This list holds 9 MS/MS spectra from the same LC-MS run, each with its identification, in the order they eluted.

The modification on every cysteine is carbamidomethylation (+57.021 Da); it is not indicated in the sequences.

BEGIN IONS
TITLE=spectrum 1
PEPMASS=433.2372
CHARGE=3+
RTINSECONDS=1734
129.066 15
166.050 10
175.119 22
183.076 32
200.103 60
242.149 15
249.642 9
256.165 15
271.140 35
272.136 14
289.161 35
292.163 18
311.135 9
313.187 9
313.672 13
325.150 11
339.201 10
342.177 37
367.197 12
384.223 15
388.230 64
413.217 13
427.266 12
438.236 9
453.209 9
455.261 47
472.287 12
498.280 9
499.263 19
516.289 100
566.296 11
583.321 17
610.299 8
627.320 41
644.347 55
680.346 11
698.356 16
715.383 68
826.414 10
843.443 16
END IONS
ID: AQAALQAQQVNR [very high]
Peak assignments: 175.119 is y1, 183.076 is b2-17, 200.103 is b2, 242.149 is int. LQ, 256.165 is int. AAL, 271.140 is b3, 272.136 is y2-17, 289.161 is y2, 313.187 is int. ALQ, 325.150 is b4-17, 342.177 is b4, 384.223 is int. QAAL, 388.230 is y3, 427.266 is a5, 438.236 is b5-17, 455.261 is b5, 498.280 is y4-18, 499.263 is y4-17, 516.289 is y4, 566.296 is b6-17, 583.321 is b6, 627.320 is y5-17, 644.347 is y5, 698.356 is y6-17, 715.383 is y6, 826.414 is y7-17, 843.443 is y7

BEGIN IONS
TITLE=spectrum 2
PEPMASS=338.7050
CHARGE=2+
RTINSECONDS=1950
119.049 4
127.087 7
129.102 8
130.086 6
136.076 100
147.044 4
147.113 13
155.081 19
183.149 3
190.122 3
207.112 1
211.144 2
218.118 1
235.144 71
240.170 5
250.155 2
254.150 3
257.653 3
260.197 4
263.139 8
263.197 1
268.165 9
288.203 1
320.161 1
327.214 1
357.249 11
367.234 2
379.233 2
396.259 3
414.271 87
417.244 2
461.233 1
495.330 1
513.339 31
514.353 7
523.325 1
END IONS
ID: YVGPLK [very high]
Peak assignments: 127.087 is int. GP-28, 129.102 is y1-18, 130.086 is y1-17, 136.076 is Y immonium, 147.113 is y1, 155.081 is int. GP, 183.149 is int. PL-28, 211.144 is int. PL, 235.144 is a2, 254.150 is int. VGP, 260.197 is y2, 263.139 is b2, 268.165 is int. GPL, 320.161 is b3, 357.249 is y3, 367.234 is int. VGPL, 396.259 is y4-18, 414.271 is y4, 513.339 is y5

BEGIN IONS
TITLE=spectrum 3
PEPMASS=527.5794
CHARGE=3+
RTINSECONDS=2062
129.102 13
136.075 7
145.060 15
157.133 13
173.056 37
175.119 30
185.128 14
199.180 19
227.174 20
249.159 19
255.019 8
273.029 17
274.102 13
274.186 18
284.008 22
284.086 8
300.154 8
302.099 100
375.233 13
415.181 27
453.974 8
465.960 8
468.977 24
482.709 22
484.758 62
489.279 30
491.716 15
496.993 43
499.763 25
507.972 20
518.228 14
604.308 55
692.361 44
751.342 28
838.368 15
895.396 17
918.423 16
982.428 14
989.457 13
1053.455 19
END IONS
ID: DGEILASGSM(+15.99)DNTVR [very high]
Peak assignments: 145.060 is a2, 157.133 is int. LA-28, 173.056 is b2, 175.119 is y1, 185.128 is int. LA, 199.180 is int. IL-28, 227.174 is int. IL, 274.102 is a3, 274.186 is y2, 284.086 is b3-18, 300.154 is int. GEI, 302.099 is b3, 375.233 is y3, 415.181 is b4, 482.709 is y9-18^2, 489.279 is y4, 491.716 is y9^2, 518.228 is y10-18^2, 604.308 is y5, 751.342 is y6, 838.368 is y7, 895.396 is y8, 918.423 is y9-64, 982.428 is y9, 1053.455 is y10

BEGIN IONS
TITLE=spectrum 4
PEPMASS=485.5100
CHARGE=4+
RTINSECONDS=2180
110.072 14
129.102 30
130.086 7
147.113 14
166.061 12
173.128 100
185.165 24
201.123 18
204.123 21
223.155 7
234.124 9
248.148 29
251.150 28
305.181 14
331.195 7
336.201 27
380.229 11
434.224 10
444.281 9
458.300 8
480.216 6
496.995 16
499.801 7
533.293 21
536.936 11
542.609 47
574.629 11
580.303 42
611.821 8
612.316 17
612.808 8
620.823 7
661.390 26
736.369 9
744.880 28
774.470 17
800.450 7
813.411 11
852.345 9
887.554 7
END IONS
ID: TVIHNDNEELIKVEGTK [very high]
Peak assignments: 110.072 is H immonium, 129.102 is y1-18, 130.086 is y1-17, 147.113 is y1, 173.128 is a2, 201.123 is b2, 223.155 is int. IH-28, 251.150 is int. IH, 305.181 is y3, 331.195 is y6^2, 434.224 is y4, 444.281 is y8^2, 480.216 is int. IHND, 499.801 is y9-18^2, 533.293 is y5, 542.609 is y14^3, 580.303 is y15^3, 661.390 is y6, 736.369 is y13-17^2, 744.880 is y13^2, 774.470 is y7, 813.411 is y14^2, 887.554 is y8

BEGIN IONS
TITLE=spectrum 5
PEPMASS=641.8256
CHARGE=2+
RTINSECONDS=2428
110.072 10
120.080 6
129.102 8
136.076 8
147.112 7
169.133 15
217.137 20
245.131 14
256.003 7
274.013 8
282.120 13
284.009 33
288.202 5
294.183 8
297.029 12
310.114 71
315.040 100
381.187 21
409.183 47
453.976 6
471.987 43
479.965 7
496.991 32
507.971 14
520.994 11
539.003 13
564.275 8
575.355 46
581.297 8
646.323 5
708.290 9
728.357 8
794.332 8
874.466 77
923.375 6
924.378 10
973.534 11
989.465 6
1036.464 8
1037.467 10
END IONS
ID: N(+0.98)GHVPSDPALFK [high]
Peak assignments: 110.072 is H immonium, 120.080 is F immonium, 129.102 is y1-18, 147.112 is y1, 282.120 is a3, 294.183 is y2, 310.114 is b3, 381.187 is a4, 409.183 is b4, 575.355 is y5, 581.297 is int. PSDPAL, 708.290 is b7, 874.466 is y8, 973.534 is y9, 989.465 is b10

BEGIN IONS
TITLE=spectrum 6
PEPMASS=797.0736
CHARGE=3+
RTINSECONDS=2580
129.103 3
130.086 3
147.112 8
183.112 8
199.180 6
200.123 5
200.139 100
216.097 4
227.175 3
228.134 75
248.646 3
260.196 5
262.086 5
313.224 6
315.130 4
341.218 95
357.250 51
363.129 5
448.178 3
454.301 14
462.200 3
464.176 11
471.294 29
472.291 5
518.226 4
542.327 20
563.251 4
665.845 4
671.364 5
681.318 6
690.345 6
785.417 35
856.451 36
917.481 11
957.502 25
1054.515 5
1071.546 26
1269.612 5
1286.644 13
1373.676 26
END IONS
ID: NILITTNM(+15.99)VSSQNTANEANPLK [very high]
Peak assignments: 129.103 is y1-18, 130.086 is y1-17, 147.112 is y1, 199.180 is int. IL-28, 200.139 is a2, 216.097 is int. TN, 227.175 is int. IL, 228.134 is b2, 260.196 is y2, 262.086 is int. NM(+15.99), 313.224 is a3, 315.130 is int. ANE, 341.218 is b3, 357.250 is y3, 454.301 is b4, 462.200 is int. TNM(+15.99)V, 471.294 is y4, 542.327 is y5, 671.364 is y6, 785.417 is y7, 856.451 is y8, 917.481 is b8, 957.502 is y9, 1054.515 is y10-17, 1071.546 is y10, 1269.612 is y12-17, 1286.644 is y12, 1373.676 is y13

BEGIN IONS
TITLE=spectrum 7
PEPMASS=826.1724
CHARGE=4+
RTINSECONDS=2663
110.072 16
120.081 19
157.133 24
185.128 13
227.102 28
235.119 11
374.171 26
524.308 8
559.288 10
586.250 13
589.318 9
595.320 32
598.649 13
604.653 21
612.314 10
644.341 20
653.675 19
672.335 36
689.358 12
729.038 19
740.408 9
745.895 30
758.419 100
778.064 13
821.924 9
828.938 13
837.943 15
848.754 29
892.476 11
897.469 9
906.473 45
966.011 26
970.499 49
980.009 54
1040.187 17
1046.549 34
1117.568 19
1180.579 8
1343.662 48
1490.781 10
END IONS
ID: ALTAGQNRPHPPHIPSHFPEFPDPHTYIK [high]
Peak assignments: 110.072 is H immonium, 120.081 is F immonium, 157.133 is a2, 185.128 is b2, 227.102 is int. PE, 235.119 is int. PH, 374.171 is int. FPE, 524.308 is y4, 559.288 is y9^2, 586.250 is int. PEFPD, 604.653 is b17^3, 612.314 is b12-17^2, 644.341 is y5-17, 653.675 is b18^3, 672.335 is y11^2, 689.358 is b13^2, 729.038 is b20^3, 740.408 is y6-18, 745.895 is b14^2, 758.419 is y6, 778.064 is b21^3, 828.938 is b16-18^2, 837.943 is b16^2, 848.754 is b23^3, 897.469 is b17-18^2, 906.473 is b17^2, 970.499 is y8, 980.009 is b18^2, 1046.549 is b10, 1117.568 is y9, 1343.662 is y11

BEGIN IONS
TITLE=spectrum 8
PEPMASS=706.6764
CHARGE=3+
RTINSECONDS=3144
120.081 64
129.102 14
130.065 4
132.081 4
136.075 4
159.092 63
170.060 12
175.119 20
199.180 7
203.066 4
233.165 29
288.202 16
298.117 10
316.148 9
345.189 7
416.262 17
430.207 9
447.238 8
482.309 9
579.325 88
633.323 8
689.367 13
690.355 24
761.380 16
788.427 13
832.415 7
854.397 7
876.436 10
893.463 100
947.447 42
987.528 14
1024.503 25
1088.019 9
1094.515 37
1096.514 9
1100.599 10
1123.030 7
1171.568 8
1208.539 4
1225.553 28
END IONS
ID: KVEFEQADFMWQYQLR [very high]
Peak assignments: 120.081 is F immonium, 136.075 is Y immonium, 159.092 is W immonium, 175.119 is y1, 288.202 is y2, 416.262 is y3, 447.238 is y6^2, 579.325 is y4, 633.323 is b5, 690.355 is y5-17, 761.380 is b6, 832.415 is b7, 876.436 is y6-17, 893.463 is y6, 947.447 is b8, 1024.503 is y7, 1094.515 is b9, 1171.568 is y8, 1208.539 is b10-17, 1225.553 is b10

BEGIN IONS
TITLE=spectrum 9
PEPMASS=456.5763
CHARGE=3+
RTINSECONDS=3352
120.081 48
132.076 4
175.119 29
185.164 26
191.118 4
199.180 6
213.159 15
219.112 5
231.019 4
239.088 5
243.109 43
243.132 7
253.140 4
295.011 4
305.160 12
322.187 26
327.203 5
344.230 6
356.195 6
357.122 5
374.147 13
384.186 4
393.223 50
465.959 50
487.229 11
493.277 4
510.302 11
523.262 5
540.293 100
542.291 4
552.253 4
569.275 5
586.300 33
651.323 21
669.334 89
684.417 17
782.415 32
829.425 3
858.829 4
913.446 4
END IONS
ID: VINQMLEFAFR [very high]
Peak assignments: 120.081 is F immonium, 175.119 is y1, 185.164 is a2, 191.118 is int. FA-28, 213.159 is b2, 219.112 is int. FA, 243.109 is int. NQ, 243.132 is int. LE, 305.160 is y2-17, 322.187 is y2, 327.203 is b3, 356.195 is int. INQ, 374.147 is int. NQM, 393.223 is y3, 487.229 is int. INQM, 523.262 is y4-17, 540.293 is y4, 569.275 is b5-17, 586.300 is b5, 651.323 is y5-18, 669.334 is y5, 782.415 is y6, 913.446 is y7

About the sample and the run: This sample is of Homo sapiens origin. Proteolytic enzyme: trypsin. Fragmentation method: HCD.